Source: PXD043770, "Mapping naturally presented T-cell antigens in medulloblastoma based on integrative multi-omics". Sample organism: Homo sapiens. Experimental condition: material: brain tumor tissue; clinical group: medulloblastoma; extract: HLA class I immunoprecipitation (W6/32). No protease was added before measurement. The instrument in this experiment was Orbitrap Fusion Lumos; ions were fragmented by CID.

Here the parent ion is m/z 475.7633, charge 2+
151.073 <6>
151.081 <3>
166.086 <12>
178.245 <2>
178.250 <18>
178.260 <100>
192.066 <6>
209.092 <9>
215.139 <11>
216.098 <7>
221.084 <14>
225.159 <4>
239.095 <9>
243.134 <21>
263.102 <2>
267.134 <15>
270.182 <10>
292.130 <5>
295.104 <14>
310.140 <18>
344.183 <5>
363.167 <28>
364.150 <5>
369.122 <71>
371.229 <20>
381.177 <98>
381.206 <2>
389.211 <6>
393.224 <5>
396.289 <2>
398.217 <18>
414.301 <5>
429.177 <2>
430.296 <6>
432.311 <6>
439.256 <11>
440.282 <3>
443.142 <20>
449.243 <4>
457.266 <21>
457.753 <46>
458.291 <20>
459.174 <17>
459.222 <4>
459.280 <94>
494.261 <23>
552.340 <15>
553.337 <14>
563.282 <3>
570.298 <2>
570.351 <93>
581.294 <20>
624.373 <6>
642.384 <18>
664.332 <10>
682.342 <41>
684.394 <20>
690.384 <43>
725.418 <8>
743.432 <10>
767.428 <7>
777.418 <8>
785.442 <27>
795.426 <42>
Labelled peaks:
166.086 → y(1) +F
267.134 → y(2) +T
381.177 → y(3) +N
494.261 → y(4) +I
243.134 → b(2) +IE
344.183 → b(3) +T
457.266 → b(4) +I
570.351 → b(5) +I
684.394 → b(6) +N
785.442 → b(7) +T
363.167 → y(3)-H2O
364.150 → y(3)-NH3
690.384 → y(6)-H2O
439.256 → b(4)-H2O
552.340 → b(5)-H2O
767.428 → b(7)-H2O
215.139 → a(2)
Proposed peptide: IETIINTF - 99%
Modified residues: none; Precursor mass error: -0.0 ppm; Bond coverage: 6 of 7; Protein's organism: Homo sapiens